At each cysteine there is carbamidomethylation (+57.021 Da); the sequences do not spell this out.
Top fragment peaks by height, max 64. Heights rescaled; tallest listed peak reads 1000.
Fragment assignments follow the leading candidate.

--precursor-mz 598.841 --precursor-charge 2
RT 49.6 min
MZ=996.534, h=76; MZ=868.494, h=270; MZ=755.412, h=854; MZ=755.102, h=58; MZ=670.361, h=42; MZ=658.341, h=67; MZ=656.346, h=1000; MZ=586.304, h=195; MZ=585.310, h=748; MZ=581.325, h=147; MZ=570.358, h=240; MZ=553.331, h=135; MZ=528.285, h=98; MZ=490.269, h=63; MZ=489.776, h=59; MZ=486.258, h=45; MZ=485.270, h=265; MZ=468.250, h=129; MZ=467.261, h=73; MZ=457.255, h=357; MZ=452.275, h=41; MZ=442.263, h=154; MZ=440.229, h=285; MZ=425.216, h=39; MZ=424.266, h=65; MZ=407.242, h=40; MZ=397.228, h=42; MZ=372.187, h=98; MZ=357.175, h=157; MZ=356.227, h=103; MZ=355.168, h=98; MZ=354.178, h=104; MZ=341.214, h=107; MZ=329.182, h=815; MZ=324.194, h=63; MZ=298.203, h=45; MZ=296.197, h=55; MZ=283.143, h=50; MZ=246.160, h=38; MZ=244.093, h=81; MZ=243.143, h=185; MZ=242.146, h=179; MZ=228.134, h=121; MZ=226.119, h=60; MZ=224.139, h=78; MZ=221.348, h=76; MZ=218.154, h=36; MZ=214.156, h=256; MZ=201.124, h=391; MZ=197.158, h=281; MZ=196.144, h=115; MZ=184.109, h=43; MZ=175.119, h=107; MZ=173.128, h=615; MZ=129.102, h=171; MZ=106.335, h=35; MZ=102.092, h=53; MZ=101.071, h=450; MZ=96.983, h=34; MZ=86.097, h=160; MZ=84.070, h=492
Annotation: 175.119 y1 | 246.160 y2 | 457.255 y4 | 528.285 y5 | 585.310 y6 | 656.346 y7 | 755.412 y8 | 868.494 y9 | 201.124 b2 | 329.182 b3 | 442.263 b4 | 440.229 y4-NH3 | 490.269 y10-NH3++ | 173.128 a2 | 226.119 internal GAP | 228.134 internal VQ | 354.178 internal APNA | 86.097 immonium L/I | 101.071 immonium Q
Sequence: TVQIVAGAPNAR
P(correct): 0.99
Mods: none; Formula: C51H89N17O16; Matched intensity: 59%; Bond coverage: 9 of 11; Protein: tRNA-binding domain-containing protein (SP_1910, A0A0H2URR3); Protein positions: 125-136; Protein's organism: Streptococcus pneumoniae; Precursor neutral mass: 1195.667 Da; Residues the ladder does not order: T1-V2, P9-N10

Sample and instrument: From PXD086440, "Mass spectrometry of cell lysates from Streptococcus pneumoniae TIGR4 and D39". Organisms in this study: Streptococcus pneumoniae TIGR4 and Streptococcus pneumoniae D39. The digestion used trypsin. Spectra from Q Exactive HF.